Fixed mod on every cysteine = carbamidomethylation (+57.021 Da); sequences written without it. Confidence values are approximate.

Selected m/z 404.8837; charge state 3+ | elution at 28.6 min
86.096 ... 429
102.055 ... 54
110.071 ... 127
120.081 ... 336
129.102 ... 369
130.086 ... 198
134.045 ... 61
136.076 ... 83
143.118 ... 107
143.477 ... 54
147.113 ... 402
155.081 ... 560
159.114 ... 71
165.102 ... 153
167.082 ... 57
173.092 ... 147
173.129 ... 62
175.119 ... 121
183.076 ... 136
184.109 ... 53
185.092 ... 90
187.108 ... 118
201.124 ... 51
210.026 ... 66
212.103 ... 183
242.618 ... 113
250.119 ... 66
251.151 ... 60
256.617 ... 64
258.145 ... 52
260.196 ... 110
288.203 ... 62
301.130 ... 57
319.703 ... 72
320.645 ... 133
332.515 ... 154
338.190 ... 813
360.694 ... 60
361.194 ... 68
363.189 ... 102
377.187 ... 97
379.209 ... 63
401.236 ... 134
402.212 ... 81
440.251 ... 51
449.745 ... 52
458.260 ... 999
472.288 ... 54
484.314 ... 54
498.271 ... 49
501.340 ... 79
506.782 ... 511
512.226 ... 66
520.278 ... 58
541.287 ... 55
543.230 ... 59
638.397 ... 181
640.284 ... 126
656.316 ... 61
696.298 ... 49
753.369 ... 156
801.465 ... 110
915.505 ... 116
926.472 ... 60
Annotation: {"147.113": "y1 +K", "260.196": "y2 +I", "501.340": "y4 +QI", "638.397": "y5 +H", "319.703": "y5++", "801.465": "y6 +Y", "401.236": "y6++", "915.505": "y7 +N", "458.260": "y7++", "506.782": "y8++ +P", "338.190": "y8+++", "129.102": "y1-H2O", "130.086": "y1-NH3", "484.314": "y4-NH3", "449.745": "y7-NH3++", "498.271": "y8-NH3++", "183.076": "b2-H2O", "102.055": "a1", "173.092": "a2", "184.109": "PN-CO internal", "212.103": "PN internal", "301.130": "YH internal", "379.209": "HQI internal", "512.226": "PNYH internal", "543.230": "NYHQ internal", "640.284": "PNYHQ internal", "753.369": "PNYHQI internal", "86.096": "immonium L/I", "110.071": "immonium H", "136.076": "immonium Y"}
Likeliest peptide: EAPNYHQIIK (firm)
Modifications: none; Formula: C55H85N15O16; Intensity explained: 64%; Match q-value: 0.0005; Neutral mass: 1211.629 Da; Order not shown by the fragments: E1-A2, Q7-I8

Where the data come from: Digestion enzyme: trypsin. The peptides were measured on Orbitrap Ascend.